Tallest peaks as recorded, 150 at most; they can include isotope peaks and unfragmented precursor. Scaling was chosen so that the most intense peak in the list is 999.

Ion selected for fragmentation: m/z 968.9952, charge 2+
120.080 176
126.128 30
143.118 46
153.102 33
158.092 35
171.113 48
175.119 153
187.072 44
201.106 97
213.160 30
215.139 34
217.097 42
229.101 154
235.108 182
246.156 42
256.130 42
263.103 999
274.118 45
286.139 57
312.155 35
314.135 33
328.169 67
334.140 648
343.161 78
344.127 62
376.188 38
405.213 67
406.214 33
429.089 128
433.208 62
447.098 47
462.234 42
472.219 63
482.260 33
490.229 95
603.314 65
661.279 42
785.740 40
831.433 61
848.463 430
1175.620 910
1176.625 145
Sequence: FDAVLTDPMVPTGSFIAR, 90%
Calculated mass: 1935.9764 Da | Share of listed intensity explained: 89% | Bonds covered: 7 of 17 | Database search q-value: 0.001 | Order taken from the database: F1-D2, L5-D7, P8-V10, P11-I16
Identified fragments: 263.10 -> b2, 1175.62 -> y11, 334.14 -> b3, 848.46 -> y8, 235.11 -> a2, 120.08 -> imm(F), 229.10 -> int PM, 175.12 -> y1, 1176.63 -> y11 iso1, 201.11 -> int PM-CO, 490.23 -> int PTGSF, 343.16 -> int PTGS, 328.17 -> int PMV, 405.21 -> a4, 603.31 -> int PTGSFI, 344.13 -> int DPM, 433.21 -> b4, 831.43 -> y8-NH3, 286.14 -> int DAV, 171.11 -> int AV, 143.12 -> int AV-CO, 187.07 -> int DA, 256.13 -> int PTG, 246.16 -> y2, 158.09 -> y1-NH3, 215.14 -> int LT, 406.21 -> a4 iso1, 314.14 -> int TDP, 213.16 -> int VL, 126.13 -> reporter

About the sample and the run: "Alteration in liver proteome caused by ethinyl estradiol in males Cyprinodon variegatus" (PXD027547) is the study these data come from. Species: Cyprinodon variegatus. The sample: run type: fraction series; material: liver; sex: male; TMT mix: 5 ethinyl estradiol 100 ng/L pools and 5 solvent control (DMSO) pools; time: 7 days exposure. The sample was digested using trypsin. Analysis was carried out on LTQ Orbitrap Elite.